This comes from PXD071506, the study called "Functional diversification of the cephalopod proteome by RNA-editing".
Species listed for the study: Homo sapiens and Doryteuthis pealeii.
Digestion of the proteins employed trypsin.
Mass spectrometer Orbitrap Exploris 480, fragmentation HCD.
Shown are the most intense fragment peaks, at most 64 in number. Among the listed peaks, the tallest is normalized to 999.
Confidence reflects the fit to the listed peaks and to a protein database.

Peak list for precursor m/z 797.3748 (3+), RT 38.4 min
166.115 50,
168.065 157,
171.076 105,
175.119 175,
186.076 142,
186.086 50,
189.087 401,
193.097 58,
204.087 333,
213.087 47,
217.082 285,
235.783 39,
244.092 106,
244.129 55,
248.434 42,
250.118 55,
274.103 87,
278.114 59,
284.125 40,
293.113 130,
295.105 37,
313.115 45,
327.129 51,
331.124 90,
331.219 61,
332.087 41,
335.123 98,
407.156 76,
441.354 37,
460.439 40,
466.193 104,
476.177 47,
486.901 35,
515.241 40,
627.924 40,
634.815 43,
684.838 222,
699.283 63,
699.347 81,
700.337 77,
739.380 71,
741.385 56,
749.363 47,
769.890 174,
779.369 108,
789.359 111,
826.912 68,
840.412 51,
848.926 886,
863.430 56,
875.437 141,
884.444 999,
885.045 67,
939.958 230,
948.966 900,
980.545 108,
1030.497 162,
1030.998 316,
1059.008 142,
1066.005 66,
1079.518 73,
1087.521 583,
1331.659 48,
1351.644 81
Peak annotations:
ion	m/z
y1	175.119
y2	331.219
y2(2+)	166.115
y7	863.430
y12(2+)	684.838
y13(2+)	741.385
y14(2+)	769.890
y16(2+)	848.926
y17(2+)	884.444
y18(2+)	948.966
y19(2+)	1030.497
y20(2+)	1059.008
y21(2+)	1087.521
b2	217.082
b3	274.103
b4	331.124
y12-17	1351.644
y16-17(2+)	840.412
y17-18(2+)	875.437
y18-18(2+)	939.958
b4-18	313.115
b5-18	476.177
a2	189.087
int EGG	244.092
int GGY	278.114
int YE	293.113
int EGGY	407.156
y19(2+) M+1	1030.998
Possible sequences:
1) SEGGYEATGGITTTTTTSSQERR (very strong, 99%)
Share of listed intensity explained: 71%; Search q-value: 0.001; Protein match: 60 kDa neurofilament protein (Q01240)